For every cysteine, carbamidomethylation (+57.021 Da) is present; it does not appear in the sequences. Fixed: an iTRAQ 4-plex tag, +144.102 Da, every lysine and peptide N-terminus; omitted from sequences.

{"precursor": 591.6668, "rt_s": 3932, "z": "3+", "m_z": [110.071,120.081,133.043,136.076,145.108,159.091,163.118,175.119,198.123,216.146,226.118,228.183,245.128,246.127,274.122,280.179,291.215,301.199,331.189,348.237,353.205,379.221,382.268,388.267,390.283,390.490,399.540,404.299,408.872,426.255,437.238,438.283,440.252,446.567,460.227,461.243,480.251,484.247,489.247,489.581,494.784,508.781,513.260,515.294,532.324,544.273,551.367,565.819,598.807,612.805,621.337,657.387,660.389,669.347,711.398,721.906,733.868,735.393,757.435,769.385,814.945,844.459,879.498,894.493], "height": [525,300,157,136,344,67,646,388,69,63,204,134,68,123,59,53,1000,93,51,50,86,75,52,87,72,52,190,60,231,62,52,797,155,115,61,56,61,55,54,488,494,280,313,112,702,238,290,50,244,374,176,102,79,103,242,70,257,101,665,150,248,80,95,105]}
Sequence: WEFKHPQPFLR (prob. 99%)
Formula: C81[13C]6H125N21[15N]2O17 | Cleavages seen: 6 of 10 | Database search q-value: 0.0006 | Organism: Homo sapiens | Measured neutral mass: 1771.979 Da
Fragment annotation: 175.119: y1 | 532.324: y4 | 757.435: y6 | 379.221: y6^2 | 894.493: y7 | 657.387: y9^2 | 721.906: y10^2 | 331.189: b1 | 460.227: b2 | 879.498: b4 | 440.252: b4^2 | 508.781: b5^2 | 621.337: b7^2 | 515.294: y4-NH3 | 110.071: imm H | 120.081: imm F | 159.091: imm W | 145.108: cleaved tag

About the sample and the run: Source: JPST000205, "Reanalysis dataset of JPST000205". Sample origin: Homo sapiens. Sample conditions: strain: HCT116; material: cells; health: colorectal cancer; itraq mix: metastatic clone (116, 117) vs non-metastatic parent clone (114, 115). Enzyme used for proteolysis: trypsin. MS instrument: LTQ Orbitrap Velos.